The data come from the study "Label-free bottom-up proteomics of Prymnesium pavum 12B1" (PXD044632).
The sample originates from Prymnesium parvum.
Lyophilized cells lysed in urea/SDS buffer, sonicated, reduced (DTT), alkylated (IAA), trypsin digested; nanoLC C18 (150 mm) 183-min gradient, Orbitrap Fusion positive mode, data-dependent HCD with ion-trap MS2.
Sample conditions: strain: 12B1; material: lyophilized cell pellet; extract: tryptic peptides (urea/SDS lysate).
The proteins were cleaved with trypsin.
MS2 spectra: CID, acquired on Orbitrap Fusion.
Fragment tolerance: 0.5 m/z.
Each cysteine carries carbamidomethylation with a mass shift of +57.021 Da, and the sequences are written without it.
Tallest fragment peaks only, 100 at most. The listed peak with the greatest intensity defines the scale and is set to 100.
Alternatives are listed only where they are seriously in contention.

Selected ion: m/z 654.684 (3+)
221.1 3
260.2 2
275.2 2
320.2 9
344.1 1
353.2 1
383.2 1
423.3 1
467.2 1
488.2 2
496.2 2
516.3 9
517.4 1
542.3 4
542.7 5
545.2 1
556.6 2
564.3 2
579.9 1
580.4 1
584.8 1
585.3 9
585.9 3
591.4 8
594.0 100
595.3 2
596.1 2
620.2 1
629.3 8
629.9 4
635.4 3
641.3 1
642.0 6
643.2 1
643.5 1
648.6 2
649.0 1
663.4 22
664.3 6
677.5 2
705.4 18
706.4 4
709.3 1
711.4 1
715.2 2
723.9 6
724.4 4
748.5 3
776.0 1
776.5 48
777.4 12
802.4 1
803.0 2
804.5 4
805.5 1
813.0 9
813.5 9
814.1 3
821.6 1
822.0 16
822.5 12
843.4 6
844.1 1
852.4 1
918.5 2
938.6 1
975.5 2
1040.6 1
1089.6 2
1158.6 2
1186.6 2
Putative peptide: YGVPVFLPNGNVNPAYLK
Confidence in the match: 99%
PTMs: none
Molecular formula: C94H140N22O24
Calculated monoisotopic mass: 1961.0411 Da
Backbone bonds with an ion: 10 of 17
Protein: Uncharacterized protein (AB1Y20_022173, A0AB34JIK0)
Location: 132-149
Taxon: Prymnesium parvum
Measured neutral mass: 1961.030 Da
Residues whose order the peaks leave open: Y1-G2, P4-V5, G10-N11, P14-K18
Identified fragments:
  221.1 b2
  320.2 b3
  516.3 b5
  517.4 b5 13C
  591.4 y5
  594.0 y11 2+
  629.3 b12 2+
  635.4 a6
  663.4 b6
  664.3 b6 13C
  705.4 y6
  706.4 y6 13C
  723.9 y13 2+
  748.5 a7
  776.5 b7
  777.4 b7 13C
  804.5 y7
  805.5 y7 13C
  813.0 y15-H2O 2+
  822.0 y15 2+
  975.5 y9
  1089.6 y10